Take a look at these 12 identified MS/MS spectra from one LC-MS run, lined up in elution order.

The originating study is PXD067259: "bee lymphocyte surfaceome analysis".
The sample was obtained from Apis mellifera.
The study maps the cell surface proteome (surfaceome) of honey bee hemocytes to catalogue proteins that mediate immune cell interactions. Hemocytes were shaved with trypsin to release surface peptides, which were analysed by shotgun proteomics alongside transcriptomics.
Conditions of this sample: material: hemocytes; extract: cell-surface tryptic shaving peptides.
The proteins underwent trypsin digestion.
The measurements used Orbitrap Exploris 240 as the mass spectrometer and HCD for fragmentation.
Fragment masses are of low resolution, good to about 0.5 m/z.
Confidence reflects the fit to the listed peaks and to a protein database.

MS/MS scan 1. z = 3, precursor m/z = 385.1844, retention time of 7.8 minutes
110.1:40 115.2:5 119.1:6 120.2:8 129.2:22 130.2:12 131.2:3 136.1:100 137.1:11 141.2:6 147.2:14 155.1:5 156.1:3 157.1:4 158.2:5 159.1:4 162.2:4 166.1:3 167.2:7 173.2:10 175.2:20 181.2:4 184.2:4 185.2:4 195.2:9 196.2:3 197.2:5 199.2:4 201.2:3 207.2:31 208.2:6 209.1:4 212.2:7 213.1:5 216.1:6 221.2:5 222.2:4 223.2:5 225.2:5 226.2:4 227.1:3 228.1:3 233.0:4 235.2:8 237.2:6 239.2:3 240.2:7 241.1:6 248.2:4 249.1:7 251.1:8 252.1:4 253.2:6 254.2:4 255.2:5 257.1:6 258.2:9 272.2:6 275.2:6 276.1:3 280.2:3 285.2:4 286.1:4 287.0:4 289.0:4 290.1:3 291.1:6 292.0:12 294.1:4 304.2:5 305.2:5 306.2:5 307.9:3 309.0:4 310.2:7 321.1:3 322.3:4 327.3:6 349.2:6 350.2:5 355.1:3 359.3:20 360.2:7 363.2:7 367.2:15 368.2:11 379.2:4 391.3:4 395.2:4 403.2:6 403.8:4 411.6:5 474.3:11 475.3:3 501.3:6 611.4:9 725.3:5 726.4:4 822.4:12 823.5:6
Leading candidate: YAPPNHDSPR, 99%
Ion assignments:
imm. H: 110.1
imm. Y: 136.1
y1: 175.2
a2: 207.2
b2: 235.2
a3: 304.2
y3: 359.3
y3 M+1: 360.2
y4: 474.3
y4 M+1: 475.3
y5: 611.4
y6: 725.3
y7: 822.4
y7 M+1: 823.5

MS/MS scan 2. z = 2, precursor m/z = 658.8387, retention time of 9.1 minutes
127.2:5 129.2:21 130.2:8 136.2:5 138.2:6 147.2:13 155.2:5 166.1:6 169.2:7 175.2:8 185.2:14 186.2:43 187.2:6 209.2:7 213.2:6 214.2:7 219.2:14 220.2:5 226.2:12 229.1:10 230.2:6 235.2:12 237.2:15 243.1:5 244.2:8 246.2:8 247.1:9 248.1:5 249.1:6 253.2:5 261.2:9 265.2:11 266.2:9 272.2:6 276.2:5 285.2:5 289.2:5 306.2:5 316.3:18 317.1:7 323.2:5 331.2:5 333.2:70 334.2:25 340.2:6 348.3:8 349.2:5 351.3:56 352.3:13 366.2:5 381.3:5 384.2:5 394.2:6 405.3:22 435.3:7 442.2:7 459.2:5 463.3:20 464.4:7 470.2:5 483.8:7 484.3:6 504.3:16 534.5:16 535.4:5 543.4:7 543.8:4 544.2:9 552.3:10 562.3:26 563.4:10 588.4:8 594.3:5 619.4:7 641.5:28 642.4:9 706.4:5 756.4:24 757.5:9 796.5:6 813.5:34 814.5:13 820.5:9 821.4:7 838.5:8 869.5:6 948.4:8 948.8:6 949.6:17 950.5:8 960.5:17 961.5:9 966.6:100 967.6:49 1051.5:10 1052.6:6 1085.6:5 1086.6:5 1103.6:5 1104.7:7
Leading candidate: NVHPLDHVGSNK, 99%
Ion assignments:
y1-H2O: 129.2
y1: 147.2
a2: 186.2
b2: 214.2
y2-NH3: 244.2
y2: 261.2
a3: 323.2
b3-H2O: 333.2
y3: 348.3
b3: 351.3
b3 M+1: 352.3
y4: 405.3
y8^2+: 435.3
y9^2+: 483.8
y5: 504.3
b5-H2O: 543.4
y10^2+: 552.3
y6: 641.5
y6 M+1: 642.4
y7: 756.4
y7 M+1: 757.5
b7-NH3: 796.5
b7: 813.5
b7 M+1: 814.5
y8: 869.5
y9-NH3: 949.6
y9-NH3 M+1: 950.5
y9: 966.6
y9 M+1: 967.6
y10-H2O: 1085.6
y10-NH3: 1086.6
y10: 1103.6

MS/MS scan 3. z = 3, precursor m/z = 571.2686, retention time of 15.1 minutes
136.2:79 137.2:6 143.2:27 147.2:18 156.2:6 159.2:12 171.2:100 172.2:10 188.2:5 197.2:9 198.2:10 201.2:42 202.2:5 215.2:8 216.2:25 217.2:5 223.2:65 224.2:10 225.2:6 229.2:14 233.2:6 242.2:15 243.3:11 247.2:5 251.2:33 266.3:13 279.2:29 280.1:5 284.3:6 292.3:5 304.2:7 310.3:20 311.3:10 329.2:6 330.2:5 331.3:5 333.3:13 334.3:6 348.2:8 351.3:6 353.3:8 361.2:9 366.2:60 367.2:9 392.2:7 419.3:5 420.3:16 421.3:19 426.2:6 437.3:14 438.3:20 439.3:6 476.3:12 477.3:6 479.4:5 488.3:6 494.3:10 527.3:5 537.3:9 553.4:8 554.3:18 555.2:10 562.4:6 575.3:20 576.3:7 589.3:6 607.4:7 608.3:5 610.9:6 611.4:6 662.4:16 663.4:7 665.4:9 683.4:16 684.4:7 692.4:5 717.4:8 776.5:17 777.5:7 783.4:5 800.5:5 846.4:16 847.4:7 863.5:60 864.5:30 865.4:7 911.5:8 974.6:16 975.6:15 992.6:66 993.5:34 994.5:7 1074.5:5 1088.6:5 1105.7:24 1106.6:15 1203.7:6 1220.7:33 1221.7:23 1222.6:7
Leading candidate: LGASYDIESNSHQYK, 99%
Ion assignments:
imm. Y: 136.2
a2: 143.2
y1: 147.2
b2: 171.2
b3: 242.2
y2-H2O: 292.3
y2: 310.3
b4: 329.2
y3-H2O: 420.3
y3-NH3: 421.3
y3: 438.3
y3 M+1: 439.3
y9^2+: 553.4
y4: 575.3
y4 M+1: 576.3
b6-H2O: 589.3
b6: 607.4
y10^2+: 610.9
y5: 662.4
y5 M+1: 663.4
y11-H2O^2+: 683.4
y11^2+: 692.4
y6: 776.5
y6 M+1: 777.5
b14^2+: 783.4
y7-NH3: 846.4
y7-NH3 M+1: 847.4
y7: 863.5
y7 M+1: 864.5
y8-H2O: 974.6
y8: 992.6
y8 M+1: 993.5
y9-NH3: 1088.6
y9: 1105.7
y9 M+1: 1106.6
y10: 1220.7
y10 M+1: 1221.7

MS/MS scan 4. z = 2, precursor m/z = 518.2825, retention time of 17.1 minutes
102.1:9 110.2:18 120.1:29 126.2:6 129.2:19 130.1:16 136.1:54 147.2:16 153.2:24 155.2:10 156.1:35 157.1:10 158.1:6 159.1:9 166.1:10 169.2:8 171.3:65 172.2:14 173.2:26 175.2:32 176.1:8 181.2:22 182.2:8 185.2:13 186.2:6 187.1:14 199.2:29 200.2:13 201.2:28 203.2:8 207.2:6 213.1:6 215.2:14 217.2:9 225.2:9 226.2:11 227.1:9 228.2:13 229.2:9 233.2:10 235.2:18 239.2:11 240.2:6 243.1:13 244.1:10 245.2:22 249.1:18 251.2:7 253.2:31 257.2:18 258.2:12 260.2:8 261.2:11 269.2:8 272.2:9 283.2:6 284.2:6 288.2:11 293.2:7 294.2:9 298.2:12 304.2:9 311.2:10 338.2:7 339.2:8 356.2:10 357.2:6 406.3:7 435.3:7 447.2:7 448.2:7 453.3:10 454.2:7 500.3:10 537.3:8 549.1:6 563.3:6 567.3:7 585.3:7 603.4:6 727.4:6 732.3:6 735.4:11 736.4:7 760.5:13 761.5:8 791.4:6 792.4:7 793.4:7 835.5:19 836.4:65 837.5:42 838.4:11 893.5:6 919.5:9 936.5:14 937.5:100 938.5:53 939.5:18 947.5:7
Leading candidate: QNLINPVTH, 85%
Ion assignments:
imm. H: 110.2
y1: 156.1
a2: 215.2
b2-H2O: 225.2
b2-NH3: 226.2
b2: 243.1
y2: 257.2
b3-NH3: 339.2
y3 or b3: 356.2
y4-H2O: 435.3
y4: 453.3
y5: 567.3

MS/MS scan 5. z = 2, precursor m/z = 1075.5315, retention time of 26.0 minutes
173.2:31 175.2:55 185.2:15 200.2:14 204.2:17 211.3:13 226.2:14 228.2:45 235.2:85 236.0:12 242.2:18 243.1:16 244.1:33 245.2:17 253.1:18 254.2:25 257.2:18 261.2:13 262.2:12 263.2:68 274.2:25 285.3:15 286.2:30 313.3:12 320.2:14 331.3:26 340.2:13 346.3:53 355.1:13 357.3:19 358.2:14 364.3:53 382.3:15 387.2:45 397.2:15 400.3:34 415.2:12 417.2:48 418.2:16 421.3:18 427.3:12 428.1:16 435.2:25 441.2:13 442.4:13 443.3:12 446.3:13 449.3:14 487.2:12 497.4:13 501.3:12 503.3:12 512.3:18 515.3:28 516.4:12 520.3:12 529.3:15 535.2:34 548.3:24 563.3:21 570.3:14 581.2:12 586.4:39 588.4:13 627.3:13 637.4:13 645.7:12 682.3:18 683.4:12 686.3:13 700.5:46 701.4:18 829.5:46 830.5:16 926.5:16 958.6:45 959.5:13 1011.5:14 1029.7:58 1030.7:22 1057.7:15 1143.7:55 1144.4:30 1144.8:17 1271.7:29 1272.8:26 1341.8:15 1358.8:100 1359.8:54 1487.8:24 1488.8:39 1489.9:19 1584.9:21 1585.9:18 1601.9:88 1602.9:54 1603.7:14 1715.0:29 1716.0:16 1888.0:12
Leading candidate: YVTALNESQNAEENAQIVR at M+1, 99%
Ion assignments:
y1: 175.2
a2: 235.2
y2-NH3: 257.2
b2: 263.2
y2: 274.2
b3-H2O: 346.3
b3: 364.3
y3: 387.2
b4-H2O: 417.2
b4-H2O M+1: 418.2
b4: 435.2
y4-H2O: 497.4
y4 or y9^2+: 515.3
a5: 520.3
b5: 548.3
y5: 586.4
y6: 700.5
y6 M+1: 701.4
y7: 829.5
y7 M+1: 830.5
y8: 958.6
y8 M+1: 959.5
y9-H2O: 1011.5
y9: 1029.7
y9 M+1: 1030.7
y10: 1143.7
y11: 1271.7
y11 M+1: 1272.8
y12: 1358.8
y12 M+1: 1359.8
y13: 1487.8
y14: 1601.9
y14 M+1: 1602.9
y15: 1715.0
y15 M+1: 1716.0

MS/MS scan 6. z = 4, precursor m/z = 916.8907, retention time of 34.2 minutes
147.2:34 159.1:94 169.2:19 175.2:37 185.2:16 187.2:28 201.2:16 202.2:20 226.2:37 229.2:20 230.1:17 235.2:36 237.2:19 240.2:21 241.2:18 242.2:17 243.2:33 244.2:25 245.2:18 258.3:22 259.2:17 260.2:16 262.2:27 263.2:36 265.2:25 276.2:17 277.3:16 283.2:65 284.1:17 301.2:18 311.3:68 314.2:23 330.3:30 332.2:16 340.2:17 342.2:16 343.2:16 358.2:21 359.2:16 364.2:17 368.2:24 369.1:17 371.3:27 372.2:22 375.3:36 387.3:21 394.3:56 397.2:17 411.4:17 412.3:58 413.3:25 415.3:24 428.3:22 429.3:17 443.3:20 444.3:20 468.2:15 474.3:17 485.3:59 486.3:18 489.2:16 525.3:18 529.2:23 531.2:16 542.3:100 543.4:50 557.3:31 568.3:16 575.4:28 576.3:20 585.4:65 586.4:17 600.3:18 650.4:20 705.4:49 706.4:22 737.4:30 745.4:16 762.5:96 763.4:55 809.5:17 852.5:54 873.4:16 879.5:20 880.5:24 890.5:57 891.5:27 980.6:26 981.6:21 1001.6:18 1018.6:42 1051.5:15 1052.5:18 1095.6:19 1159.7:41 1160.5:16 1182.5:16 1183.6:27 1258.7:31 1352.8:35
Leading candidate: GGGWGGQGGQGGYNSGGNWSNDNFGGGYQQGYGGGPVR at M+1, 85%
Ion assignments:
imm. W: 159.1
y1: 175.2
y5^2+: 243.2
b4-H2O: 340.2
b4: 358.2
y3: 371.3
b5-H2O: 397.2
b5: 415.3
y4: 428.3
a6: 444.3
y5: 485.3
y5 M+1: 486.3
y6: 542.3
b7: 600.3
y7: 705.4
y7 M+1: 706.4
y8-NH3: 745.4
y8: 762.5
y8 M+1: 763.4
y9-NH3: 873.4
y9: 890.5
y9 M+1: 891.5
y10-NH3: 1001.6
y10: 1018.6
y14: 1352.8

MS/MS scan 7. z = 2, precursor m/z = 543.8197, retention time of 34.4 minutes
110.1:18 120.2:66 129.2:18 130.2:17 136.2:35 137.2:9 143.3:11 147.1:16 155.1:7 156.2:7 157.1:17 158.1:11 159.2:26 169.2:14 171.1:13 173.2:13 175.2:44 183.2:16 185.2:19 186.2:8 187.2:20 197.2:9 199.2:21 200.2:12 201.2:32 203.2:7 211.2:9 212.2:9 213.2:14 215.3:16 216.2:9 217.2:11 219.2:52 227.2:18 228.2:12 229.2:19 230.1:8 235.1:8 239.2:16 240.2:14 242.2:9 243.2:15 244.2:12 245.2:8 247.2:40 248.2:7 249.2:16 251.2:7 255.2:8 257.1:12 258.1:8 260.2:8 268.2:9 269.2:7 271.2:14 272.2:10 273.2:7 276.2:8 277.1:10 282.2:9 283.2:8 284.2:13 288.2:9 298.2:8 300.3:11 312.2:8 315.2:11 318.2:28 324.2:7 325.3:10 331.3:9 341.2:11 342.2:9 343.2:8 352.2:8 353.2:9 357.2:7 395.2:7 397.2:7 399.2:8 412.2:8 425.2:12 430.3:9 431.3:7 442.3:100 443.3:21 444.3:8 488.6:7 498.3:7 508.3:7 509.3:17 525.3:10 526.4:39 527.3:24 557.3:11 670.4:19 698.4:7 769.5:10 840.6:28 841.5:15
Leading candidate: VFAVLDPVAR, 99%
Ion assignments:
imm. F: 120.2
y1: 175.2
a2: 219.2
b2-H2O or y2-NH3: 229.2
b2: 247.2
b3-H2O: 300.3
b3: 318.2
b4-H2O: 399.2
y4: 442.3
y4 M+1: 443.3
y5: 557.3
y6: 670.4
y7: 769.5
y8: 840.6

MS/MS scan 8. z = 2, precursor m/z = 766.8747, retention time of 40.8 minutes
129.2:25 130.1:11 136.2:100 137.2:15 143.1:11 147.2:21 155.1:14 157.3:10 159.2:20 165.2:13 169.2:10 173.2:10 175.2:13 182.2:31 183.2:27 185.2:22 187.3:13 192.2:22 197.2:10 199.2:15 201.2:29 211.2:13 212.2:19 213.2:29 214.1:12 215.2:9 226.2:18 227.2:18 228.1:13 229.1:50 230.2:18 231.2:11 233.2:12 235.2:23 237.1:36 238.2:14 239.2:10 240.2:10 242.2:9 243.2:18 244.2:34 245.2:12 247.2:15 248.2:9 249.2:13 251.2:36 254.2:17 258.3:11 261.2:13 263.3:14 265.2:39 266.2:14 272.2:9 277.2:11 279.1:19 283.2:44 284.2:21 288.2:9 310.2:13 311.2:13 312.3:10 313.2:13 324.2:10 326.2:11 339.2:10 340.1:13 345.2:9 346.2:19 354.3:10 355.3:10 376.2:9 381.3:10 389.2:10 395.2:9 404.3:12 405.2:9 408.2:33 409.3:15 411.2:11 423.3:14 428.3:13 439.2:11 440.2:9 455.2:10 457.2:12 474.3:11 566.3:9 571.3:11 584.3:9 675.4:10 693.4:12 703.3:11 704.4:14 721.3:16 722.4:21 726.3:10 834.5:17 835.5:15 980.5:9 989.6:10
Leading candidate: YTFATHIPGVYTY, 99%
Ion assignments:
y1: 182.2
a2: 237.1
b2-H2O: 247.2
b2: 265.2
y2: 283.2
b5-H2O: 566.3
b5: 584.3
b6: 721.3
b7: 834.5

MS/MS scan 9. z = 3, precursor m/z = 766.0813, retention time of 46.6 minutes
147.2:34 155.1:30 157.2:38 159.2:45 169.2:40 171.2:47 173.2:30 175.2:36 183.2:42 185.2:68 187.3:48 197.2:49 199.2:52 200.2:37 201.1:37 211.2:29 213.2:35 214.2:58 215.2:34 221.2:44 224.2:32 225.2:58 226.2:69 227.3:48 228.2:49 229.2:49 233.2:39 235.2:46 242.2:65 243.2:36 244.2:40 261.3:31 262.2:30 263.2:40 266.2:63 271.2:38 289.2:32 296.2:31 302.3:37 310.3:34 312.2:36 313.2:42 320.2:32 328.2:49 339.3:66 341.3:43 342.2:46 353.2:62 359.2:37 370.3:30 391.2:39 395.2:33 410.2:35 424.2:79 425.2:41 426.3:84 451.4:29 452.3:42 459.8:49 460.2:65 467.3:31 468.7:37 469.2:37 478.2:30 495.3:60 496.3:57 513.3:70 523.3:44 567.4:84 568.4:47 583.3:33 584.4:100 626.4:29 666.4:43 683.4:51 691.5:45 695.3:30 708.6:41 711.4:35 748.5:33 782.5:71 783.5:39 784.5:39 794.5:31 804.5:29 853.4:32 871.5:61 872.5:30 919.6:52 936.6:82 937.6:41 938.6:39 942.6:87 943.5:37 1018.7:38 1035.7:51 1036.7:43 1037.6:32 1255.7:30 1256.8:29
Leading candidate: QLKPQLLDVYGVASTVASHQAA, 99%
Ion assignments:
a2: 214.2
b2: 242.2
y3-H2O: 271.2
y3: 289.2
a3 or y7^2+: 342.2
b3: 370.3
y4: 426.3
b4: 467.3
y5: 513.3
y6: 584.4
y7: 683.4
b6: 708.6
y8: 784.5
b7-NH3: 804.5
y9: 871.5
y9 M+1: 872.5
b8: 936.6
b8 M+1: 937.6
y10: 942.6
y10 M+1: 943.5
b9: 1035.7
b9 M+1: 1036.7
b11: 1255.7
b11 M+1: 1256.8

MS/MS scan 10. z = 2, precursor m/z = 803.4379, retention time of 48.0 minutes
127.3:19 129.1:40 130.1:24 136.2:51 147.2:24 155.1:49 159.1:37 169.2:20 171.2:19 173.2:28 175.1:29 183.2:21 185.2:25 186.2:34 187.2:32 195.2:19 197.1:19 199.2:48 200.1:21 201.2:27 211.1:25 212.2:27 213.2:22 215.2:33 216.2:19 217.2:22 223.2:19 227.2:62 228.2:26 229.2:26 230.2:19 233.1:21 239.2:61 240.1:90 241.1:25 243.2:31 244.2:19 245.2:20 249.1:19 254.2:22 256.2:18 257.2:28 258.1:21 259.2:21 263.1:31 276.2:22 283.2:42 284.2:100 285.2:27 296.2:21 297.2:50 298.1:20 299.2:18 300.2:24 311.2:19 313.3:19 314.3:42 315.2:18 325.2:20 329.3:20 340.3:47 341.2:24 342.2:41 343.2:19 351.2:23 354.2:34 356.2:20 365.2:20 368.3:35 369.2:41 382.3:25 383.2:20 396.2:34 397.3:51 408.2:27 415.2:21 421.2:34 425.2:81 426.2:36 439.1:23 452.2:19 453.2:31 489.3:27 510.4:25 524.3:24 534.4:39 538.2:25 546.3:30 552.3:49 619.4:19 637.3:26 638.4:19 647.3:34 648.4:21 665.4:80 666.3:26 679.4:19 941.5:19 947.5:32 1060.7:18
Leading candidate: HTVTLLPGAGIGPELM, 90%
Ion assignments:
a2: 211.1
b2: 239.2
y2-H2O: 245.2
y2: 263.1
b4-H2O: 421.2
b4: 439.1
y4: 489.3
a5: 524.3
b5-H2O: 534.4
y5: 546.3
b5: 552.3
a6: 637.3
b6-H2O: 647.3
b6: 665.4
b6 M+1: 666.3
y10: 941.5
b10: 947.5
b11: 1060.7

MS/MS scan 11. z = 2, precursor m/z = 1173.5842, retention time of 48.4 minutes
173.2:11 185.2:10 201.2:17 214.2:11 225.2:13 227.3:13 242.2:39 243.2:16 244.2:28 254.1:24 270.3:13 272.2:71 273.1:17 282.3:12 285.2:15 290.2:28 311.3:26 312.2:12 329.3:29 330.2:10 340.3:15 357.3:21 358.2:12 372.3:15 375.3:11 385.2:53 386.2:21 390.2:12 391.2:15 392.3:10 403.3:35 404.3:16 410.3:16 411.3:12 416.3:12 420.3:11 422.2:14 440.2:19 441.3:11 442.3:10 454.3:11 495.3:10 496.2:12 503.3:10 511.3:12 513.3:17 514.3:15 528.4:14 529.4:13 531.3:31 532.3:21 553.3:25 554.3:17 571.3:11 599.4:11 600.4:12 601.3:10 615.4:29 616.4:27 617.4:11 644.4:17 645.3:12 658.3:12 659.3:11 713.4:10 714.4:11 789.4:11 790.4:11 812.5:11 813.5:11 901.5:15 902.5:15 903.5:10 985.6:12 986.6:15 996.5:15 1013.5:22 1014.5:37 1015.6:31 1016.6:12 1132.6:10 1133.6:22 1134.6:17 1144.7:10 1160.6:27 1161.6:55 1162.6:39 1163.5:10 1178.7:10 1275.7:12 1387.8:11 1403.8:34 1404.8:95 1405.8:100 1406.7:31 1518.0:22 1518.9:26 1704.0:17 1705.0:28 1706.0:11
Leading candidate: DSSLQISVIPEYLGNDSHFPK, 99%
Ion assignments:
b2-H2O: 185.2
y2: 244.2
b3-H2O: 272.2
b3: 290.2
a4: 375.3
b4-H2O: 385.2
y3: 391.2
b4: 403.3
a5: 503.3
y4-NH3: 511.3
b5-H2O: 513.3
y4: 528.4
b5: 531.3
y5: 615.4
b6: 644.4
b7-H2O or y6-NH3: 713.4
b7-NH3: 714.4
b8-H2O: 812.5
b8-NH3: 813.5
y8: 901.5
y9-H2O: 996.5
y9: 1014.5
y10-NH3: 1160.6
y12: 1403.8

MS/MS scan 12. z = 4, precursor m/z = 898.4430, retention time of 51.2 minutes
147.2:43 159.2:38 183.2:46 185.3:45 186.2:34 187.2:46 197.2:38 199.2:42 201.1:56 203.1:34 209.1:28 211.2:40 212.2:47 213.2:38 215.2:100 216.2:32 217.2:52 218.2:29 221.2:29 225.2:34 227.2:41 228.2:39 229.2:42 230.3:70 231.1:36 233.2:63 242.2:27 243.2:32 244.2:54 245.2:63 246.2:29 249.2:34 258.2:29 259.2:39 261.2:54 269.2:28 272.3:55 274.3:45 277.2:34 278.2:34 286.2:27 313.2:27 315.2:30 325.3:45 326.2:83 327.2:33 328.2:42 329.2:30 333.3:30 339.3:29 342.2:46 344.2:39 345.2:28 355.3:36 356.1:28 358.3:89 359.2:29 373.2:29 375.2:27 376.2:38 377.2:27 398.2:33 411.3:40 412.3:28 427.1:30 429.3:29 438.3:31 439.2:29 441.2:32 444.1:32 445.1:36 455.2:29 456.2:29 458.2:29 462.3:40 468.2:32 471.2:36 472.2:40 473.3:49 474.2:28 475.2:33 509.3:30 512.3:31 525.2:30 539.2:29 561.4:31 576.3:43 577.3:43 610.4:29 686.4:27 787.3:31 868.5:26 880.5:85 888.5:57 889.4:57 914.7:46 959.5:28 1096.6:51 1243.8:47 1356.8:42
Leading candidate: EITFENAEELTEEDLPFLILFHAPDDVESVK at M+1, 90%
Ion assignments:
y1: 147.2
a2: 215.2
b2: 243.2
y3: 333.3
b3: 344.2
y4: 462.3
y5: 561.4
y8: 888.5
y9: 959.5
y10: 1096.6
y11: 1243.8
y12: 1356.8